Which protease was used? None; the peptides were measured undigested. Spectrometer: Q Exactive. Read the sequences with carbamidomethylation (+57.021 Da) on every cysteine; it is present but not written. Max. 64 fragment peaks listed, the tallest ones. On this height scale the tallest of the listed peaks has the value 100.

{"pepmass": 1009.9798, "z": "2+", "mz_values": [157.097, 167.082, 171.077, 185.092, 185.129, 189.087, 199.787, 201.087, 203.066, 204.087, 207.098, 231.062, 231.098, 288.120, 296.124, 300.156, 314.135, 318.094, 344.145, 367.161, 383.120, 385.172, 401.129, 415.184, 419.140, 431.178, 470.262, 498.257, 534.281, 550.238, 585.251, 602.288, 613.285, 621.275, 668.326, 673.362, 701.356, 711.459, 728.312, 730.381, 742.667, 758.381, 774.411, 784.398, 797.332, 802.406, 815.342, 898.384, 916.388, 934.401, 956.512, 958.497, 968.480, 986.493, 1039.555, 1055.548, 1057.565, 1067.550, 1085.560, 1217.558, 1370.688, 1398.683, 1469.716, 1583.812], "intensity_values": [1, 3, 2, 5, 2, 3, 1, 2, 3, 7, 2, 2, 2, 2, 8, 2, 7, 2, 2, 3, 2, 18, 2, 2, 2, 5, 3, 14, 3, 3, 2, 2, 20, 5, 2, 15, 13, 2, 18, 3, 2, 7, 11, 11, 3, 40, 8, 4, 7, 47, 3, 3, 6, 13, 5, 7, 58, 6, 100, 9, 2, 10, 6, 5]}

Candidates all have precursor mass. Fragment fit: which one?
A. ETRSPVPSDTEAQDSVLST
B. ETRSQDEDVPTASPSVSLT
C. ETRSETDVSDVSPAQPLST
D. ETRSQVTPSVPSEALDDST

Answer: D, ETRSQVTPSVPSEALDDST.

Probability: 99%
Assignments: y2 207.10; y5 550.24; y6 621.28; y9 934.40; y12 1217.56; b2 231.10; b5 602.29; b6 701.36; b7 802.41; b9 986.49; b10 1085.56; b13 1398.68; b14 1469.72; y2-H2O 189.09; y4-H2O 419.14; y9-H2O 916.39; b7-H2O 784.40; b9-H2O 968.48; b10-H2O 1067.55; b10-H2O++ 534.28; a6 673.36; a7 774.41; a9 958.50; a10 1057.57; a13 1370.69; int. PS-CO 157.10; int. PS-H2O 167.08; int. PS 185.09; int. AL 185.13; int. EA 201.09; int. DS 203.07; int. DD 231.06; int. SEA 288.12; int. PSE-H2O 296.12; int. ALD 300.16; int. PSE 314.14; int. DDS 318.09; int. LDD 344.15; int. PSEA 385.17; int. ALDD 415.18; int. LDDS 431.18; int. PSEAL 498.26; int. PSEALD 613.29